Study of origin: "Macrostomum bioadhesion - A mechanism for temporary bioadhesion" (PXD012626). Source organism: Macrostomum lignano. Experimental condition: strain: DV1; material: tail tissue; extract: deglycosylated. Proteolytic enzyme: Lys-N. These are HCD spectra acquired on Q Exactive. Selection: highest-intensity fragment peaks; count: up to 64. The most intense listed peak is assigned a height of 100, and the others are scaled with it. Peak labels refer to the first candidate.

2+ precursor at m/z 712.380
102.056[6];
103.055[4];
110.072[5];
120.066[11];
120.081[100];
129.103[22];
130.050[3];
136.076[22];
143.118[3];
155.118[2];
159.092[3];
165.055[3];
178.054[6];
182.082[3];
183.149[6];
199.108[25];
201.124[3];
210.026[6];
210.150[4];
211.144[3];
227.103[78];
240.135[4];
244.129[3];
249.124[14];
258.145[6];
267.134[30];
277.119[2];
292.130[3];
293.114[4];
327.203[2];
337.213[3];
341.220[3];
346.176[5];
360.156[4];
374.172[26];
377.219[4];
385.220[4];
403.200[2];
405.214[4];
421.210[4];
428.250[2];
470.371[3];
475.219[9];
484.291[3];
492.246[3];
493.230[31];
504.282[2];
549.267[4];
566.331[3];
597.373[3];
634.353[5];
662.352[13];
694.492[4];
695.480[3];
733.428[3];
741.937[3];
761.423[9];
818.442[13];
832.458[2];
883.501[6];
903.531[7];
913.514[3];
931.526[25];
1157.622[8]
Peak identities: 120.066 y1 +T; 267.134 y2 +F; 493.230 y4 +PE; 258.145 b2 +KE; 421.210 b3 +Y; 492.246 b4 +A; 549.267 b5 +G; 662.352 b6 +I; 761.423 b7 +V; 818.442 b8 +G; 931.526 b9 +L; 1157.622 b11 +PE; 102.056 y1-H2O; 249.124 y2-H2O; 240.135 b2-H2O; 403.200 b3-H2O; 475.219 b4-NH3; 913.514 b9-H2O; 634.353 a6; 733.428 a7; 903.531 a9; 183.149 LP-CO internal; 199.108 PE-CO internal; 211.144 LP internal; 227.103 PE internal; 277.119 EF internal; 292.130 YAG internal; 293.114 EY internal; 327.203 GIVG internal; 341.220 AGIV internal; 374.172 PEF internal; 405.214 YAGI internal; 120.081 imm. F; 136.076 imm. Y
Plausible peptides:
  KEYAGIVGLPEFT - high, 99%
Chemical formula: C67H102N14O20 | Calculated monoisotopic mass: 1422.7395 Da | Cleavages seen: 10 of 12 | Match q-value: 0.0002 | Observed mass: 1422.745 Da